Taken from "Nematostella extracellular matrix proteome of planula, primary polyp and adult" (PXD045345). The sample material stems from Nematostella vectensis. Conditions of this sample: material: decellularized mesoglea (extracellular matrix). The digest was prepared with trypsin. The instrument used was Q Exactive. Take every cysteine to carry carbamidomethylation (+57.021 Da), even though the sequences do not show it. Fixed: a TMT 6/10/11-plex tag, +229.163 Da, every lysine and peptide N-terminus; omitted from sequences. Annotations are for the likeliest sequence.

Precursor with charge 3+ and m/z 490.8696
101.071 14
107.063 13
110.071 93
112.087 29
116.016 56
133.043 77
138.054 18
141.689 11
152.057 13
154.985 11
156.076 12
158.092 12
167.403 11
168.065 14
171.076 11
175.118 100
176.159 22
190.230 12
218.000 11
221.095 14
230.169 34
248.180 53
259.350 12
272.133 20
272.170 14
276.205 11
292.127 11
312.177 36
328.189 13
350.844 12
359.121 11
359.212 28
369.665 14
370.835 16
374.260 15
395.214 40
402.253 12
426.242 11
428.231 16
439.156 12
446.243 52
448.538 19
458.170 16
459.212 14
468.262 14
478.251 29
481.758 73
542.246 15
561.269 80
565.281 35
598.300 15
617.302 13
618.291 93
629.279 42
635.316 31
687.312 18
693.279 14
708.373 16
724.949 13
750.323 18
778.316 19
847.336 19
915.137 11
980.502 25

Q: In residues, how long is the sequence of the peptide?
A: Residue count: 10.

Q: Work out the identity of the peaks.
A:
| m/z | ion |
|---|---|
| 175.118 | y(1) +R |
| 312.177 | y(2) +H |
| 459.212 | y(3) +M(ox) |
| 693.279 | y(5) +SM(ox) |
| 359.212 | b(1) +E |
| 446.243 | b(2) +S |
| 561.269 | b(3) +D |
| 618.291 | b(4) +G |
| 778.316 | b(5) +C |
| 158.092 | y(1)-NH3 |
| 395.214 | y(3)-CH4SO |
| 542.246 | y(4)-CH4SO |
| 629.279 | y(5)-CH4SO |
| 428.231 | b(2)-H2O |
| 847.336 | b(6)-H2O |
| 750.323 | a(5) |
| 110.071 | immonium H |
| 112.087 | immonium R-NH3 |
| 133.043 | immonium C(cam) |
| 230.169 | cleaved tag |

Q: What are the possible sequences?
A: ESDGCSM(ox)M(ox)HR (prob. 0.99)

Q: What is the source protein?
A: von Willebrand factor A domain-containing protein 5A (NEMVEDRAFT_v1g92763, A7RTF3), residues 531 to 540.

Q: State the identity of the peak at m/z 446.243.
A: m/z 446.243 corresponds to b(2), i.e. the first 2 residues (ES), charge 1+.

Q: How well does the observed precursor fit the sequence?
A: The mass error is -2.1 ppm, as the calculated m/z is 490.8706.